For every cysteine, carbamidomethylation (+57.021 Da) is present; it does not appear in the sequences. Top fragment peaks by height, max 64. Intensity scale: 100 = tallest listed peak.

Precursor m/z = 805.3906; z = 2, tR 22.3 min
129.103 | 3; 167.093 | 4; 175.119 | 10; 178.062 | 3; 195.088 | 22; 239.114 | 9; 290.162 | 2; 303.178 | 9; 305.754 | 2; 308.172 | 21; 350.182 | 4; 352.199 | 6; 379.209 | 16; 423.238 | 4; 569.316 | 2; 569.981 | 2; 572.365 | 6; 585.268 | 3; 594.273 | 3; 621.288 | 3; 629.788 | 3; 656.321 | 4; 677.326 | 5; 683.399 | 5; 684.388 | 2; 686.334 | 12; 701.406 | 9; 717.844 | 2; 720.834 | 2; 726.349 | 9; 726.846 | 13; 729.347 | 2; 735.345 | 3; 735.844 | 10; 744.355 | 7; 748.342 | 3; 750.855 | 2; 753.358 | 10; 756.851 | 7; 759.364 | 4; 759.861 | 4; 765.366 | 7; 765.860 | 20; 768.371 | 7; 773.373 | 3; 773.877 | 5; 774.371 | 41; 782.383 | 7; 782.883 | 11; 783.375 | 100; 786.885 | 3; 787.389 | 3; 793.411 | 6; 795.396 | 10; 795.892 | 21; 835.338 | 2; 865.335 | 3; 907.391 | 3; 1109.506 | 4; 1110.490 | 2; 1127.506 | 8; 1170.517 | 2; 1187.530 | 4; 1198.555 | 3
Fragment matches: 175.119 y1, 239.114 b2, 303.178 y2, 352.199 b3, 423.238 b4, 572.365 y4, 585.268 y9-H2O²⁺, 594.273 y9²⁺, 629.788 y10²⁺, 677.326 y11-H2O²⁺, 683.399 y5-H2O, 686.334 y11²⁺, 701.406 y5, 1170.517 y9-NH3, 1187.530 y9
Peptide: THLAPYSDELRQR + an aluminium ion in place of three protons (+23.958 Da) (site open), 0.90
Source protein: Apolipoprotein A-I (APOA1, P02647)
Protein positions: 185-197
Species: Homo sapiens

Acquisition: The sample was obtained from Homo sapiens. Sample conditions: material: HDL from plasma; clinical group: healthy control (potential kidney donor). The sample was digested using trypsin. The experiment used Q Exactive as its mass spectrometer.